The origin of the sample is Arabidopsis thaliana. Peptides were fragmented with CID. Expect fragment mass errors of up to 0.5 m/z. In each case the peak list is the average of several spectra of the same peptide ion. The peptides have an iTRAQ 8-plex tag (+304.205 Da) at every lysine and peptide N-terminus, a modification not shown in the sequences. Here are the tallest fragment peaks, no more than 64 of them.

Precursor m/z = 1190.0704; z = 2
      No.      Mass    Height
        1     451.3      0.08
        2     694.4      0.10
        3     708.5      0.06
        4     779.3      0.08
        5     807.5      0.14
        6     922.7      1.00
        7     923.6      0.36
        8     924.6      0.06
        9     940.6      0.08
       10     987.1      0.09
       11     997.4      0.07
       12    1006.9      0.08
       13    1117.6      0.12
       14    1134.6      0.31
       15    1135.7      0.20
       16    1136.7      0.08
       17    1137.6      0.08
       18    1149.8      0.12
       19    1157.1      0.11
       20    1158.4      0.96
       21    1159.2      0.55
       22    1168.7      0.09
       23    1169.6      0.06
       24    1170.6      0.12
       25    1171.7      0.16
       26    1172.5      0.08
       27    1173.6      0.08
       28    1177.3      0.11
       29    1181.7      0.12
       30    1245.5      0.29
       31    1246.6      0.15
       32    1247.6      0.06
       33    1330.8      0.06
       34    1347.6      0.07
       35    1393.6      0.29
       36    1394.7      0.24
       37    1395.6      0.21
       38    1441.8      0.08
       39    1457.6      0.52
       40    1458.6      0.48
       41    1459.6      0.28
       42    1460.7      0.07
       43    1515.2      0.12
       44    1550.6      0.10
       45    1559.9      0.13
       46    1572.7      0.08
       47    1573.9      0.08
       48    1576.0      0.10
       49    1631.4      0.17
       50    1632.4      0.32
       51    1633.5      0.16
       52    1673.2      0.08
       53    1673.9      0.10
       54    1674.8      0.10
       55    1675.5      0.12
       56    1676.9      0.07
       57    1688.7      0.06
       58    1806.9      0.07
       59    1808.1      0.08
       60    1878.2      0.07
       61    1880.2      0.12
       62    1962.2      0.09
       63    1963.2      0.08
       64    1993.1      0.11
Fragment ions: 1245.5 y11 | 1457.6 y13 +PD | 1572.7 y14 +D | 694.4 b3 +LFE | 807.5 b4 +I | 922.7 b5 +D | 1134.6 b7 +PD | 1170.6 y10-H2O | 1117.6 b7-NH3 | 923.6 b5 isotope | 1135.7 b7 isotope | 1246.6 y11 isotope | 1458.6 y13 isotope
Leading candidate: LFEIDPDGTVM[Oxidation]AFADMMR (confidence 50%); alternatively LFEIDPDGTVMAFADM[Oxidation]MR (confidence 20%); alternatively LFEIDPDGTVMAFADMM[Oxidation]R (confidence 20%)
The site of the modification is ambiguous.
Protein match: Stearoyl-[acyl-carrier-protein] 9-desaturase 7, chloroplastic (FAB2, O22832); Location: 281-298